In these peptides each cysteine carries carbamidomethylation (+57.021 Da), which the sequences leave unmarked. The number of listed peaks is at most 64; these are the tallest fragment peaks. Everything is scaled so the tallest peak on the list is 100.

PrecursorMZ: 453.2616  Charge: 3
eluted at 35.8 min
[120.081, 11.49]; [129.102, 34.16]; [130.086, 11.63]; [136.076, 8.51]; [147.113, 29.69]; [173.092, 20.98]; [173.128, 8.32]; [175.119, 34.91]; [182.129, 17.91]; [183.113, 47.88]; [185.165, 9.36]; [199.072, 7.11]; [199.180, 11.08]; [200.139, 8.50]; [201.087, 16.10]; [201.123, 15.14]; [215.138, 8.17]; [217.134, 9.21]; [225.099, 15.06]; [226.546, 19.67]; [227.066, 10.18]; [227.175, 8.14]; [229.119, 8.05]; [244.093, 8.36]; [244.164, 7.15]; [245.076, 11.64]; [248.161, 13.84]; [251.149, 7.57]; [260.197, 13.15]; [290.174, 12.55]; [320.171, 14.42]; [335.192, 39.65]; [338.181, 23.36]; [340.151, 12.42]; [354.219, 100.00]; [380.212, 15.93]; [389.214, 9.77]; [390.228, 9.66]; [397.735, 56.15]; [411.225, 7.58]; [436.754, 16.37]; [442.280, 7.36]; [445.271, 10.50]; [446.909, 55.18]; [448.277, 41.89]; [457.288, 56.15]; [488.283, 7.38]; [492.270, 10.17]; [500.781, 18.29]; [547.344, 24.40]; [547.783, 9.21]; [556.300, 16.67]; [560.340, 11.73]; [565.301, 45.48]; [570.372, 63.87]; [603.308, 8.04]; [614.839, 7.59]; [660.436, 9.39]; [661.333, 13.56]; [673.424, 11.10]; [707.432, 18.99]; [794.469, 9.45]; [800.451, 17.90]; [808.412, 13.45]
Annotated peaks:
* 129.10 = y1-H2O
* 130.09 = y1-NH3
* 147.11 = y1
* 201.12 = a2
* 229.12 = b2
* 260.20 = y2
* 340.15 = b3-NH3
* 560.34 = y5
* 673.42 = y6
Best hit: LDQTQVIGKDLK (0.90)
Chemical formula: C59H104N16O20
Theoretical neutral mass: 1356.7613 Da
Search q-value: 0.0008
Protein: Membrane protein insertase YidC (yidC, H9UCU1)
Organism: Fervidobacterium pennivorans
Observed mass: 1356.763 Da

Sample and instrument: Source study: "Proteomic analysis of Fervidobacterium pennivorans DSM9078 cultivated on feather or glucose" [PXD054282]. The origin of the sample is Fervidobacterium pennivorans DSM 9078. Sample details: strain: DSM 9078; genome: CP003260. Protein digestion was performed with trypsin. Instrument for these spectra: Orbitrap Exploris 480.